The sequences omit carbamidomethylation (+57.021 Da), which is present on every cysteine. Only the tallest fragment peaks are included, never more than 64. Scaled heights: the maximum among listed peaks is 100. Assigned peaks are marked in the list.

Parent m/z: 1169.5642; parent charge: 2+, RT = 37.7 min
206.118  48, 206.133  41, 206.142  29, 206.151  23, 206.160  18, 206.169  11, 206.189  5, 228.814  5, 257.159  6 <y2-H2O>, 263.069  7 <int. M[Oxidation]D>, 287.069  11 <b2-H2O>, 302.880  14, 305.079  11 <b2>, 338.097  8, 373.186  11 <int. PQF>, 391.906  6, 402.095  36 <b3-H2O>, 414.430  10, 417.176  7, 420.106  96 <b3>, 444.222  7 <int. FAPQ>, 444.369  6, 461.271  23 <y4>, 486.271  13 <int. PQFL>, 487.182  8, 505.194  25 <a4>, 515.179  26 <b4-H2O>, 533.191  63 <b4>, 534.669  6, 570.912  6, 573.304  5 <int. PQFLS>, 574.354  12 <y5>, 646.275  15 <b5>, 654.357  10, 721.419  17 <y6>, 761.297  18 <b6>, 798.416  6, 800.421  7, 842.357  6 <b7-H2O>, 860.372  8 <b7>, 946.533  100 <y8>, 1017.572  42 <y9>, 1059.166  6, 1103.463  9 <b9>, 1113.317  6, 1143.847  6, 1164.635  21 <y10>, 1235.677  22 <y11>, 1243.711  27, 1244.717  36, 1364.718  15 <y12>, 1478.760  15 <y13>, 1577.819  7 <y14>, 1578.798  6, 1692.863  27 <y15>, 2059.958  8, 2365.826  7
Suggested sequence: [Acetyl]-DM[Oxidation]DLIDVNEAFAPQFLSVQK (prob. 75%)
Neutral mass: 2337.114 Da

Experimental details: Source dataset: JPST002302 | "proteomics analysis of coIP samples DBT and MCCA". The sample derives from Mus musculus. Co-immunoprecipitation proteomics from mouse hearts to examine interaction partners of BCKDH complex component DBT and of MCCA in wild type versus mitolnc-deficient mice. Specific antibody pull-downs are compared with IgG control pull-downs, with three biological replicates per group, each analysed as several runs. Sample conditions: treatment: anti-MCCA antibody pull-down. The digest was prepared with trypsin. Instrument and fragmentation method: Q Exactive, HCD.